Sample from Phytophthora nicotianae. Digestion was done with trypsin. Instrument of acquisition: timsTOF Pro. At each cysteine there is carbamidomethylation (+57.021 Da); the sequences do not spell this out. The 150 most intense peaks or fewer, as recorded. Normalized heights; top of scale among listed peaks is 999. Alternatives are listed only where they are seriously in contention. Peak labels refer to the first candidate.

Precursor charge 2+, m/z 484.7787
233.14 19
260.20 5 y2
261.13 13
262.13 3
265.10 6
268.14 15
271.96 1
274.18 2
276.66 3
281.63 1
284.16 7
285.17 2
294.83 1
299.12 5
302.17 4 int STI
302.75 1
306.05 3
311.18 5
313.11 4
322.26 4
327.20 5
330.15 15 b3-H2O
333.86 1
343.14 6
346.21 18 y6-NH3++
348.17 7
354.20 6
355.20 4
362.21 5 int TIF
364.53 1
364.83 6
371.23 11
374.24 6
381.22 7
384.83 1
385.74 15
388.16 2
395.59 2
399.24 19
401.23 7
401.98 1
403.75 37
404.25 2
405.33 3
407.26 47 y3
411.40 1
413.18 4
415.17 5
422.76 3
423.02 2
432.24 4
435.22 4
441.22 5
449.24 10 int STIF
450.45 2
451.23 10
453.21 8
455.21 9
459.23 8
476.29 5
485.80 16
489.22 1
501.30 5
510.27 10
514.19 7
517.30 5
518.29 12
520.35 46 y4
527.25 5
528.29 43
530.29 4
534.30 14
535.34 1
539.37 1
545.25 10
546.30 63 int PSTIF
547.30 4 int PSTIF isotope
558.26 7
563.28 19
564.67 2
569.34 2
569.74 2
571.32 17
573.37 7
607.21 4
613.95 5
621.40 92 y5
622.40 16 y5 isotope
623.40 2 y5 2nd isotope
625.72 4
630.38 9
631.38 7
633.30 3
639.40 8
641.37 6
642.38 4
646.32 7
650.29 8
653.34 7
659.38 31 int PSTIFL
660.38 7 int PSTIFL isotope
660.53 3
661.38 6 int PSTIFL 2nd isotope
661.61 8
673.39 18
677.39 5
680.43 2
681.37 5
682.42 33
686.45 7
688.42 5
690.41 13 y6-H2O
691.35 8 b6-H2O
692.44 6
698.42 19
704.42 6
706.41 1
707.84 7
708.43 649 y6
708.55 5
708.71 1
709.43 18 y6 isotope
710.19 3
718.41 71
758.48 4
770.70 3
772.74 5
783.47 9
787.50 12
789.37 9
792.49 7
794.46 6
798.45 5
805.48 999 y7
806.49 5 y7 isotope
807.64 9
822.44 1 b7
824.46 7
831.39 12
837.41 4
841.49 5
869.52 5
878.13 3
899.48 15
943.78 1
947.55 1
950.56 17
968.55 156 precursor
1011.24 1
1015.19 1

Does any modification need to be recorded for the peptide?
No, none.

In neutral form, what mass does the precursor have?
967.543 Da, the result of (m/z minus 1.00728) times 2.

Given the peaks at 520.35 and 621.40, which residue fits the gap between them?
The peaks are 101.05 apart, matching threonine (T) with residue mass 101.05.

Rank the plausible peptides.
YPSTIFLK
P(correct): 99%
Could also be: none